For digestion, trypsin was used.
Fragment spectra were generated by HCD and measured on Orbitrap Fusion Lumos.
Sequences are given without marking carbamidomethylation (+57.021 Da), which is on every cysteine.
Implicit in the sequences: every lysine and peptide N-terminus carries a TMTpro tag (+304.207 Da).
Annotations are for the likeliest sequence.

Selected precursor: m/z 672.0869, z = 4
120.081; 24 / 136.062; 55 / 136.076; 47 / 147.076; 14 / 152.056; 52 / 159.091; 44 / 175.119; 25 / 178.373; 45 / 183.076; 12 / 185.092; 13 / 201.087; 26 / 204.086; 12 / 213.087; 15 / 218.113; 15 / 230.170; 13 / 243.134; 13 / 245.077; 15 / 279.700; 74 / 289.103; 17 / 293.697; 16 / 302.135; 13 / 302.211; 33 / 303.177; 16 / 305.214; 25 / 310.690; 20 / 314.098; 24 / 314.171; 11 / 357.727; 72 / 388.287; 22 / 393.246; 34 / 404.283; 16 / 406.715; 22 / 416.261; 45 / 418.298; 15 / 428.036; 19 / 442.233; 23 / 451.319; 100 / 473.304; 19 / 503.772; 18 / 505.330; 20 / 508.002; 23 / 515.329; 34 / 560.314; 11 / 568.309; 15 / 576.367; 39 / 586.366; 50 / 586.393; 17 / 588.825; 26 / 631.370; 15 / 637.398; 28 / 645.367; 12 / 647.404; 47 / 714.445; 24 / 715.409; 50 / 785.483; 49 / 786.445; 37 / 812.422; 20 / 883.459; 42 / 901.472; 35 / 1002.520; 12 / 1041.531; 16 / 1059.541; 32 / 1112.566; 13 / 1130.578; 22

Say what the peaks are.
y1 175.119; AET internal 302.135; y2 303.177; tag ion 305.214; ALE internal 314.171; b1 404.283; y3 416.261; y8-H2O^2+ 442.233; b2-H3PO4 473.304; y4 515.329; y5 586.366; b3-H3PO4 586.393; b4-H3PO4 714.445; y6 715.409; b5-H3PO4 785.483; y7 786.445; b4 812.422; b5 883.459; y8 901.472; y9 1002.520; y10-H2O 1041.531; y10 1059.541; y11-H2O 1112.566; y11 1130.578

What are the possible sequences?
VS[Phospho]LQALEAETEAGTDAEAVIQR, 99%

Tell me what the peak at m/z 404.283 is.
The peak at m/z 404.283 is b1: the first residue (V), charge 1+.

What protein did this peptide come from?
NHS-like protein 3 (Nhsl3, A2A7S8), residues 212 to 233.

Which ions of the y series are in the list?
y1, y2, y3, y4, y5, y6, y7, y8, y9, y10 and y11.